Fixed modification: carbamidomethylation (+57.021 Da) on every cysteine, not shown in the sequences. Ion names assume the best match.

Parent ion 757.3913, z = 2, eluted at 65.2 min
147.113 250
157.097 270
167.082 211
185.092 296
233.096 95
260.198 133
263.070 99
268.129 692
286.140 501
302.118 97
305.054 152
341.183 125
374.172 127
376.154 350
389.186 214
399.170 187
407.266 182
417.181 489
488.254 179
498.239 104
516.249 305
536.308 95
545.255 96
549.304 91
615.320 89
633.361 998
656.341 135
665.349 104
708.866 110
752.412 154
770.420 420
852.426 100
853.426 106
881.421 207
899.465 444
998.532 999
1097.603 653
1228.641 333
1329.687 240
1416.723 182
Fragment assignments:
ion	m/z
y1	147.113
y2	260.198
y3	407.266
y4	536.308
y5	633.361
y6	770.420
y7	899.465
y8	998.532
y9	1097.603
y9^2	549.304
y10	1228.641
y11	1329.687
y11^2	665.349
y12	1416.723
y12^2	708.866
b2	185.092
b3	286.140
b4	417.181
b5	516.249
b6	615.320
b8	881.421
y6-18	752.412
y11-18^2	656.341
b2-18	167.082
b3-18	268.129
b4-18	399.170
b5-18	498.239
b10-18^2	545.255
a2	157.097
a4	389.186
a5	488.254
a8	853.426
internal TM	233.096
internal PEF	374.172
Putative peptide: PSTMVVEHPEFLK
Confidence: high
Mass error: +2.2 ppm
Backbone bonds with an ion: 12 of 12
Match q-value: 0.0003
Precursor neutral mass: 1512.768 Da
Order taken from the database: none

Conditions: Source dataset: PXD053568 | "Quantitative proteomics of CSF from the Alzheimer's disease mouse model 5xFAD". Organism of origin: Mus musculus. Conditions of this sample: material: cerebrospinal fluid. The protease here was trypsin. Instrument: Q Exactive HF, HCD.